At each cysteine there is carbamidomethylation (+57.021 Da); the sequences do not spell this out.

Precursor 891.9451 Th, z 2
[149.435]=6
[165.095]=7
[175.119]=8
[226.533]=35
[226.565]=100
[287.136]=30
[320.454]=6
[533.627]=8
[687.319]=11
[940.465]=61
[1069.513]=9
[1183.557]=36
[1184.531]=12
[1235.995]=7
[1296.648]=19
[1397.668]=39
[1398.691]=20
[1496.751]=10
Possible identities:
1. SAQVTLNEPGVYYWR (99%)
Formula: C82H119N21O24
Error: +1.1 ppm
Matched intensity: 52%
Backbone bonds with an ion: 8 of 14
Species: Fervidobacterium pennivorans
Measured neutral mass: 1781.876 Da
Annotation:
940.465,b(9)
1397.668,y(11)
1183.557,y(9)
287.136,b(3)
1296.648,y(10)
687.319,y(4)
1496.751,y(12)
1069.513,y(8)
175.119,y(1)

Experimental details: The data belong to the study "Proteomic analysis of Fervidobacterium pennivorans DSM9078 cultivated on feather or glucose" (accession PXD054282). Sample from Fervidobacterium pennivorans DSM 9078. Proteins were extracted by bead-beating, briefly run into SDS-PAGE as a single band, alkylated and digested with trypsin. Peptides were analysed on an Orbitrap Exploris 480 in data-dependent mode and quantified by spectral counting. Sample details: strain: DSM 9078; genome: CP003260. The proteins had been digested by trypsin. Note that the instrument was Orbitrap Exploris 480.